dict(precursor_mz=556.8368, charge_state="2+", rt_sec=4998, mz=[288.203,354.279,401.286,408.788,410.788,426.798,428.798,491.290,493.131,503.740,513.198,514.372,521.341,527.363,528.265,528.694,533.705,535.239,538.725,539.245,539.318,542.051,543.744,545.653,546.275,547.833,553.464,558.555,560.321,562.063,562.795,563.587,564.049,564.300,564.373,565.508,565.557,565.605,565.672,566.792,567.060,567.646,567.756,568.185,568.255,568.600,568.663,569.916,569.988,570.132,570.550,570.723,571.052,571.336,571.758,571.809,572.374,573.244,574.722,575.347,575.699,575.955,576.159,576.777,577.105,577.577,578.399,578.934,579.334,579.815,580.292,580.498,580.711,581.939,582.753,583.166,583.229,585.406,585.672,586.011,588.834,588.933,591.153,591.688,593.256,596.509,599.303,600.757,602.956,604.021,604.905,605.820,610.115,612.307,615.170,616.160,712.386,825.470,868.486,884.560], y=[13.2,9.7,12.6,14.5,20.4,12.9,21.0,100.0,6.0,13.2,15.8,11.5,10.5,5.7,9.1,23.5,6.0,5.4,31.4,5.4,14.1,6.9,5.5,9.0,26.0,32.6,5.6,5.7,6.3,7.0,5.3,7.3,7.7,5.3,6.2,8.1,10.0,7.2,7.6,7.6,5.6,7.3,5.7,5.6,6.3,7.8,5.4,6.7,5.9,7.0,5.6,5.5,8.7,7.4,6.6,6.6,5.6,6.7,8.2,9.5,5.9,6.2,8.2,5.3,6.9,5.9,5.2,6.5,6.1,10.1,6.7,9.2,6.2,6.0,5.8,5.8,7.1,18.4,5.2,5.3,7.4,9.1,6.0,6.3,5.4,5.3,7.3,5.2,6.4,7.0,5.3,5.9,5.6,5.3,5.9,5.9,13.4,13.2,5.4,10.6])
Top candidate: VEDALALIRL 98%
Mods: none
Elemental formula: C50H89N13O15
Calculated mass: 1111.6601 Da
Explained intensity: 25%
Bond coverage: 6 of 9
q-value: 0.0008
Protein match: RNA-binding protein PNO1 (PNO1, Q9NRX1)
Location: 146-155
Protein's organism: Homo sapiens
Observed mass: 1111.659 Da
Order taken from the database: V1-E2, D3-L5
Annotated peaks:
y2: 288.20
y3: 401.29
y4: 514.37
y5: 585.41
y8: 884.56
b5: 528.27
b6: 599.30
b7: 712.39
b8: 825.47
b9++: 491.29
precursor-H2O++: 547.83

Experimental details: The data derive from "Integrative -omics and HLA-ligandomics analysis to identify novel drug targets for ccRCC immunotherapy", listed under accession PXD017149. Material from Homo sapiens was analysed. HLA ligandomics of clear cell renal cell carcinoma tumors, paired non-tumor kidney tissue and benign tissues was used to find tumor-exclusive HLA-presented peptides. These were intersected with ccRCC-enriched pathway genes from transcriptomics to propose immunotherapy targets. Experimental condition: material: tumor tissue; clinical group: clear cell renal cell carcinoma; extract: HLA class I peptides (W6/32 immunoprecipitation). The peptides went into the measurement without being digested by a protease. Mass spectrometer: LTQ Orbitrap. Fragmentation method: CID.